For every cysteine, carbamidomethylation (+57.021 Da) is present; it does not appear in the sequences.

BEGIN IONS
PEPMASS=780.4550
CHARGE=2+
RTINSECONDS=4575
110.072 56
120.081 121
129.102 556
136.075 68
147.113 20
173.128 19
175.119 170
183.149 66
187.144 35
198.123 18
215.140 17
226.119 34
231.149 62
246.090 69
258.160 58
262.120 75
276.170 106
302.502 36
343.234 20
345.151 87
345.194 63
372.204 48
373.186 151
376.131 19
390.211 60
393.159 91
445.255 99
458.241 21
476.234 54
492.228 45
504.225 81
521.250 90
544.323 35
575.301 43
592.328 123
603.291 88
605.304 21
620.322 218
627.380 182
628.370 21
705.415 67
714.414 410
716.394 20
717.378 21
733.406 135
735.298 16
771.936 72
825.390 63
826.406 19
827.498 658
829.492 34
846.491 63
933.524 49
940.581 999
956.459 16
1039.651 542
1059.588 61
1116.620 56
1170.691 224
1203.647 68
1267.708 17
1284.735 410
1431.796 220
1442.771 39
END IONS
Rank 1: KFNMVIISPILER
Est. probability: 99%
Modified residues: none | Calculated mass: 1558.8905 Da | Intensity explained: 75% | Bond coverage: 9 of 12 | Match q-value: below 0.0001 | Protein match: Beta-ureidopropionase (100114526, A0A7M7G229) | Residues: 162-174 | Organism: Nasonia vitripennis | Order not fixed by the main ion series: P9-E12
Peak assignments: 175.119 [y1]; 627.380 [y5]; 714.414 [y6]; 827.498 [y7]; 940.581 [y8]; 1039.651 [y9]; 1170.691 [y10]; 1284.735 [y11]; 1431.796 [y12]; 276.170 [b2]; 390.211 [b3]; 521.250 [b4]; 620.322 [b5]; 733.406 [b6]; 846.491 [b7]; 933.524 [b8]; 1267.708 [y11-NH3]; 258.160 [b2-H2O]; 372.204 [b3-H2O]; 373.186 [b3-NH3]; 504.225 [b4-NH3]; 603.291 [b5-NH3]; 592.328 [a5]; 705.415 [a6]; 771.936 [precursor-NH3^2+]; 246.090 [int(NM)]; 262.120 [int(FN)]; 393.159 [int(FNM)]; 458.241 [int(NMVI)]; 492.228 [int(FNMV)]; 120.081 [imm F]

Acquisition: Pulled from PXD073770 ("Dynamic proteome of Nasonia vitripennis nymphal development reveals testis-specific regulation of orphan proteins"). Source species: Nasonia vitripennis. The proteins underwent trypsin digestion. Instrument = Q Exactive HF.